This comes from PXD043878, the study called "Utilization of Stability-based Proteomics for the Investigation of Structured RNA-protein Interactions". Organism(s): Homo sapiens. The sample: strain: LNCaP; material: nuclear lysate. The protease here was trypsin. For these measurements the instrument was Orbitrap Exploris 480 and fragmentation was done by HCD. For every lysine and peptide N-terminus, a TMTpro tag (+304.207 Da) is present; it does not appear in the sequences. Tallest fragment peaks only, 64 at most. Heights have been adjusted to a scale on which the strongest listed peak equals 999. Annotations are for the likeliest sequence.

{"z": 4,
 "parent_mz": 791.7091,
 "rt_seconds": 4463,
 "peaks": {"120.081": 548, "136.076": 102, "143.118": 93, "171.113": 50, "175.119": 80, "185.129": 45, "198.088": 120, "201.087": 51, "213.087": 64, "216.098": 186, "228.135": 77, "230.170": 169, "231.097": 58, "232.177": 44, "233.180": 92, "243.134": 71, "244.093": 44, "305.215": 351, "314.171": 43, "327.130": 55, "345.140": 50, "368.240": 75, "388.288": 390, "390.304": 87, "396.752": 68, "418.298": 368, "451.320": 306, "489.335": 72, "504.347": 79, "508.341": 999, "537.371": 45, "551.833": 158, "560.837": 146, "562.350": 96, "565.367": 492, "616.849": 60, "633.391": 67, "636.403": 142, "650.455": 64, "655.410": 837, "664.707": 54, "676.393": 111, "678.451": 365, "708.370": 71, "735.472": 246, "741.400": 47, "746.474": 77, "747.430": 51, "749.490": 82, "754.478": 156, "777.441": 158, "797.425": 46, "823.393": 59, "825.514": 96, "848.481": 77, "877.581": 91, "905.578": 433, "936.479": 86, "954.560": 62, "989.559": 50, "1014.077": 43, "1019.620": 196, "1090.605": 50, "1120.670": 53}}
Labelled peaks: y1 (451.320), y2 (508.341), y3 (655.410), y4 (754.478), y5 (825.514), y6 (954.560), b1 (418.298), b2 (565.367), b3 (678.451), b4 (735.472), b6 (905.578), b7 (1019.620), b8 (1120.670), y8-H2O++ (560.837), y13-NH3++ (1014.077), a1 (390.304), a2 (537.371), a3 (650.455), a6 (877.581), internal IG-CO (143.118), internal IG (171.113), internal AL (185.129), internal NT-H2O (198.088), internal EA (201.087), internal TE-H2O (213.087), internal NT (216.098), internal LN (228.135), internal TE (231.097), internal LE (243.134), internal NE (244.093), internal ALE (314.171), internal NTE-H2O (327.130), internal NTE (345.140), internal KA (504.347), internal EK (562.350), internal EKA (633.391), internal NEK (676.393), internal EKAL (746.474), internal NEKA (747.430), internal TNEK (777.441), imm F (120.081), whole tag (305.215)
Leading candidate: LFIGGLNTETNEKALEAVFGK [99%]
Calculated monoisotopic mass: 3162.8110 Da
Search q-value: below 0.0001
Protein match: RNA-binding motif protein, X chromosome (RBMX, P38159)
Stretches of unproven order: G5-L6, E9-L15